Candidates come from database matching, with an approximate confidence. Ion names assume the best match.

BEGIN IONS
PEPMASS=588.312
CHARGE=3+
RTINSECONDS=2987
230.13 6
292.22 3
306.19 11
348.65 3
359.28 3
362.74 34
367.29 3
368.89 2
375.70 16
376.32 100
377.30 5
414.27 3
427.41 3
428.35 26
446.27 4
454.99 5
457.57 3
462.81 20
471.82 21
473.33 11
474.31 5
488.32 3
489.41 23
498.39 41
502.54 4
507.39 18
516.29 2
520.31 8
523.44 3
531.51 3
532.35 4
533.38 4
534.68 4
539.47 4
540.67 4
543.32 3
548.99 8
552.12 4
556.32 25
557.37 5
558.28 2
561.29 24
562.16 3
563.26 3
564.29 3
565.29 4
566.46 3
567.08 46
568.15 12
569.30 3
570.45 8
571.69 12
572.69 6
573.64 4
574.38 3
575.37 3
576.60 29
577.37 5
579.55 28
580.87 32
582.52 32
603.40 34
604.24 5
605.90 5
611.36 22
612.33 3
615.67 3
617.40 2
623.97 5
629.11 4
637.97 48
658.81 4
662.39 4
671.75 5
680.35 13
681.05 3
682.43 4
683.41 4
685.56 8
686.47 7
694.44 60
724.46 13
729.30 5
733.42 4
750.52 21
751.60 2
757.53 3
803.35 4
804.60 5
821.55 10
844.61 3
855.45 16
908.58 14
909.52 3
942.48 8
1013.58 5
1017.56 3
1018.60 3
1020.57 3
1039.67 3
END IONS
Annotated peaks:
376.32,y1 +K[+229.1629]
489.41,y2 +I
603.40,y3 +N
750.52,y4 +M[+15.9949]
375.70,y4^2+
821.55,y5 +A
908.58,y6 +S
1039.67,y7 +M
520.31,y7^2+
611.36,b3 +[+229.1629]-EDH
306.19,b3^2+
724.46,b4 +L
362.74,b4^2+
855.45,b5 +M
428.35,b5^2+
942.48,b6 +S
471.82,b6^2+
1013.58,b7 +A
507.39,b7^2+
580.87,b8^2+ +M[+15.9949]
637.97,b9^2+ +N
694.44,b10^2+ +I
462.81,b6-H2O^2+
498.39,b7-H2O^2+
582.52,prec-H2O^3+
377.30,y1 M+1
604.24,y3 M+1
612.33,b3 M+1
751.60,y4 M+1
909.52,y6 M+1
Best hit: [+229.1629]-EDHLMSAM[+15.9949]NIK[+229.1629] (99%)
PTMs: a TMT 6/10/11-plex tag on the N-terminus, oxidation on M8 and a TMT 6/10/11-plex tag on K11 | Calculated mass: 1761.9159 Da | Matched intensity: 60% | Bond coverage: 8 of 10 | Precursor neutral mass: 1761.914 Da | Order not fixed by the main ion series: E1-H3

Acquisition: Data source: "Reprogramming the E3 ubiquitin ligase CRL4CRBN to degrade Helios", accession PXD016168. In terms of species, the sample is from Homo sapiens. Sample details: run type: fraction series; strain: Jurkat; material: cells; health: T-cell acute lymphoblastic leukemia cell line; time: 4 hours; tmt channels: vehicle (DMSO) x3, ALV1 1 µM, ALV2 1 µM; fraction: 24. Proteolytic enzyme: trypsin. Spectra were acquired by CID fragmentation; the instrument was Orbitrap Fusion Lumos. Fragment tolerance: 0.5 m/z.